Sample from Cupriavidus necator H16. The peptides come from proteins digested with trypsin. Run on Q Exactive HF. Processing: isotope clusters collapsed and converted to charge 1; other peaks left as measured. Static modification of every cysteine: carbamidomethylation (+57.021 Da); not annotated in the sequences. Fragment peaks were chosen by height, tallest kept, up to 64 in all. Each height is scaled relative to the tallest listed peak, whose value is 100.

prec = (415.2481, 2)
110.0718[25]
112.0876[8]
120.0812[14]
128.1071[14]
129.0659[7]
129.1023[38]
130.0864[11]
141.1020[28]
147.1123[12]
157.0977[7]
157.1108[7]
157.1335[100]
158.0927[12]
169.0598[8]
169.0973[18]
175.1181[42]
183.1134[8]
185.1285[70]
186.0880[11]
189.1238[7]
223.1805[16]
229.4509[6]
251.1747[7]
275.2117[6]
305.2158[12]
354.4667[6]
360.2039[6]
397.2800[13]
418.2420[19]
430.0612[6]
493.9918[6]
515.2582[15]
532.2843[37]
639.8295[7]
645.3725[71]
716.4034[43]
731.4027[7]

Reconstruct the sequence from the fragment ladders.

The precursor has m/z 415.2481 and charge 2+, which gives a neutral mass of 828.482 Da.

y ladder from the C-terminus, baseline water + proton = 19.018:
y1 175.1181: +156.1003 = R
y? 418.2420: +243.1239 = tentatively D + K, or R + S, order unknown
y? 532.2843: +114.0423 = N
y? 645.3725: +113.0882 = L/I
y? 716.4034: +71.0309 = A
How far from the last y ion to MH+? 113.09 = L/I

So far the sequence reads LALN[243.1239 Da]R, with masses in place of the unread parts. L = Leu or Ile.

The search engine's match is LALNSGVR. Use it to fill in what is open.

Gap 243.1239 -> SGV (243.122)
The whole peptide comes to 828.482 Da, against 828.482 measured.

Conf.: 99%
Fragment ions: 175.12 (y1) | 418.24 (y4) | 532.28 (y5) | 645.37 (y6) | 716.40 (y7) | 185.13 (b2) | 158.09 (y1-NH3) | 515.26 (y5-NH3) | 157.13 (a2) | 129.10 (internal GV-CO) | 157.10 (internal GV) | 112.09 (imm. R-NH3)